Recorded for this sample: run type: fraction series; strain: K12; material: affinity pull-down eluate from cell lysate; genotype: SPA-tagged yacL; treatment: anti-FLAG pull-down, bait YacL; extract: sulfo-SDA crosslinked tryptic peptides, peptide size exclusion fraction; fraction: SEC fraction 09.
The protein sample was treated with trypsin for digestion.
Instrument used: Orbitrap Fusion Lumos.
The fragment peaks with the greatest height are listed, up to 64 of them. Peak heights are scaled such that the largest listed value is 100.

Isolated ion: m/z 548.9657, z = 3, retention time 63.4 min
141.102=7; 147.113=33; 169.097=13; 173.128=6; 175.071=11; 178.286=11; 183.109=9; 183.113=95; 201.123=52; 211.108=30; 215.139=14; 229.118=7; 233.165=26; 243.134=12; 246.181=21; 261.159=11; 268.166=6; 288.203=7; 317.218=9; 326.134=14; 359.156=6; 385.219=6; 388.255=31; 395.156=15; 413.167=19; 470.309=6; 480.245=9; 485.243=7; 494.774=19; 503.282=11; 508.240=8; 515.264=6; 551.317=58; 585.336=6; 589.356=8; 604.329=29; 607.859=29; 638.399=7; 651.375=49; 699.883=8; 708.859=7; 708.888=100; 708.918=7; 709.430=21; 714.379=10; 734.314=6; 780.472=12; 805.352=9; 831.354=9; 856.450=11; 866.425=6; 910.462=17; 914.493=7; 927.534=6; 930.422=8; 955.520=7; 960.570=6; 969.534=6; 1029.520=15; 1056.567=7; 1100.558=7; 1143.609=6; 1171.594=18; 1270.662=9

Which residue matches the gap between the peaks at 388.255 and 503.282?
The peaks are 115.027 apart, matching aspartate (D) with residue mass 115.027.

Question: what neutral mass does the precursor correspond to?
Using (m/z − 1.00728) × 3, the mass is 1643.875 Da.

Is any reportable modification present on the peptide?
No, nothing to report.

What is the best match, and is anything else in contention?
1) EVDSIIRDLTDAAVK: very strong, 99%

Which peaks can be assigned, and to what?
147.113 y1+, 246.181 y2+, 317.218 y3+, 388.255 y4+, 503.282 y5+, 604.329 y6+, 494.774 y9++, 551.317 y10++, 607.859 y11++, 651.375 y12++, 708.888 y13++, 229.118 b2+, 699.883 y13-H2O++, 211.108 b2-H2O+, 326.134 b3-H2O+, 413.167 b4-H2O+, 910.462 b8-H2O+, 201.123 a2+, 215.139 int LT, 359.156 int TDAA, 385.219 int IRD, 470.309 int SIIR

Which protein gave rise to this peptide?
ATP-dependent protease ATPase subunit HslU (hslU, P0A6H6), residues 95 to 109.

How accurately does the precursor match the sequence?
By calculation the m/z is 548.9649, which means an error of +1.4 ppm.

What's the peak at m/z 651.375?
The ion observed at m/z 651.375 is y12++. It represents the last 12 residues (SIIRDLTDAAVK), charge 2+.